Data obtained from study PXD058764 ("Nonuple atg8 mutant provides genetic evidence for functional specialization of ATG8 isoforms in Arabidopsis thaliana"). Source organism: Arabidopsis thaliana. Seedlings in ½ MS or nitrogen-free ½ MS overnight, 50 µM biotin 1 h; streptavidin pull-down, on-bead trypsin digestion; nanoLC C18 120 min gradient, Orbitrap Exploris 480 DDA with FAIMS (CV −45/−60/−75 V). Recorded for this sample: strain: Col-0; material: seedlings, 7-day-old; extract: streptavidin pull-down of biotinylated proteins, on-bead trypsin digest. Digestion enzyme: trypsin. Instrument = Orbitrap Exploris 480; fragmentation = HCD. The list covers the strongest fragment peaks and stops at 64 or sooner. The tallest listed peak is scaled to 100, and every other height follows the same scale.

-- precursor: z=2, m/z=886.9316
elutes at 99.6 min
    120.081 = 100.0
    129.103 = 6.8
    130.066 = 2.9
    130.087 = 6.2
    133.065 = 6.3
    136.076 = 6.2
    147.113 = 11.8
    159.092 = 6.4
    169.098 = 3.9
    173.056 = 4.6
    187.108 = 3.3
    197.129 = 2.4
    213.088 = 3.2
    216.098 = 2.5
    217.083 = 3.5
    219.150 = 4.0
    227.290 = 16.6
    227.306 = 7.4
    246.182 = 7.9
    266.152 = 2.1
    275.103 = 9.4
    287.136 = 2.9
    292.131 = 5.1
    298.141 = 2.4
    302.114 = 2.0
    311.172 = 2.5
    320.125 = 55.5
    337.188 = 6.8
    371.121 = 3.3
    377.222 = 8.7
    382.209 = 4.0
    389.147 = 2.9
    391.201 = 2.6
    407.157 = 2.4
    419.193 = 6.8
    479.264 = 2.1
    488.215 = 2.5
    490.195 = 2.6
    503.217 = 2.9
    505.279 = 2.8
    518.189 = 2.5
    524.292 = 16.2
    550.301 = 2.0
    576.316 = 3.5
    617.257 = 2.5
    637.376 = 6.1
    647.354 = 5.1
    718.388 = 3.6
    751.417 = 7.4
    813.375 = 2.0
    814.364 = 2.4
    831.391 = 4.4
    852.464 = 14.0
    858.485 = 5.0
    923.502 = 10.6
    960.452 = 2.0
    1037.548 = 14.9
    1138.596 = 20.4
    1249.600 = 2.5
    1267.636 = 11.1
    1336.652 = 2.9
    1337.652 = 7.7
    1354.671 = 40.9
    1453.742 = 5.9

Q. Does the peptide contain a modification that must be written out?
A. Modifications to report: none.

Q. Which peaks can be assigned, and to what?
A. 120.081 -> imm(F) | 129.103 -> y1-H2O | 130.087 -> y1-NH3 | 147.113 -> y1 | 169.098 -> internal VS-H2O | 173.056 -> b2 | 187.108 -> internal VS | 216.098 -> internal TN | 217.083 -> internal SE | 246.182 -> y2 | 287.136 -> internal TNA | 292.131 -> a3 | 302.114 -> b3-H2O | 320.125 -> b3 | 377.222 -> y3 | 391.201 -> a4 | 419.193 -> b4 | 488.215 -> b5-H2O | 524.292 -> y4 | 617.257 -> b6-H2O | 637.376 -> y5 | 751.417 -> y6 | 852.464 -> y7 | 923.502 -> y8 | 1037.548 -> y9 | 1138.596 -> y10 | 1267.636 -> y11 | 1336.652 -> y12-H2O | 1337.652 -> y12-NH3 | 1354.671 -> y12 | 1453.742 -> y13

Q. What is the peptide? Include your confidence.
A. DGFVSETNATNIFMVK
Confidence: 0.99

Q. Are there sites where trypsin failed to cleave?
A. No, none.

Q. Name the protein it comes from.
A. Branched-chain-amino-acid aminotransferase-like protein 2 (At5g27410, Q9ASR4), residues 436 to 451 (not unique: other genes encoding it, 3).

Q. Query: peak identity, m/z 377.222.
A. m/z 377.222, ion y3, the last 3 residues (MVK), charge 1+.